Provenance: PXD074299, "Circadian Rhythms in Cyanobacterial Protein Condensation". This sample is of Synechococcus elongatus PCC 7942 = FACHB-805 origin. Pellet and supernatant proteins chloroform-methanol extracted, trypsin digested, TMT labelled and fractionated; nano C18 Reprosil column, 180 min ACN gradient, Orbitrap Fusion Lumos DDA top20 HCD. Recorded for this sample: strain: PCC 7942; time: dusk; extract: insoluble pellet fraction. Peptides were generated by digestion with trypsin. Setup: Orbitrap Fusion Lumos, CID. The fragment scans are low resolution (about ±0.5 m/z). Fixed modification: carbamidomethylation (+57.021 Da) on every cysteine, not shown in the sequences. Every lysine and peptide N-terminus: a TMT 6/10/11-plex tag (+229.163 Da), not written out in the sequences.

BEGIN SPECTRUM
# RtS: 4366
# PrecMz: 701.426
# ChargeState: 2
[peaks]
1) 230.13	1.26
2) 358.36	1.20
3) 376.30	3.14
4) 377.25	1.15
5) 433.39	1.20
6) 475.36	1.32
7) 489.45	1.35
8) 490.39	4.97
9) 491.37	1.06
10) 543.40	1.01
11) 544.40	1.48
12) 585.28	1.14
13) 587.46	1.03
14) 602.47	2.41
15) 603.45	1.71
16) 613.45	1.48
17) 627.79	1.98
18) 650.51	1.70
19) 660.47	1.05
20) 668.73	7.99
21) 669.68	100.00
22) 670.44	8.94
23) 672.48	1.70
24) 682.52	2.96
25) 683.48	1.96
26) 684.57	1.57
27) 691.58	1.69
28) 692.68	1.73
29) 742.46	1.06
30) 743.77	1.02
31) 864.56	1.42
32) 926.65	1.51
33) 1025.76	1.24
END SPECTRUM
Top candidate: M(+15.99)VAIVQVLQR
Posterior probability: 90%
Could also be: none in contention
Molecular formula: C59[13C]4H113N16[15N]O16S; Share of listed intensity explained: 0%; Bond coverage: 0 of 9; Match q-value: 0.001; Organism: Synechococcus elongatus; Neutral mass: 1400.837 Da
Matched peaks: none made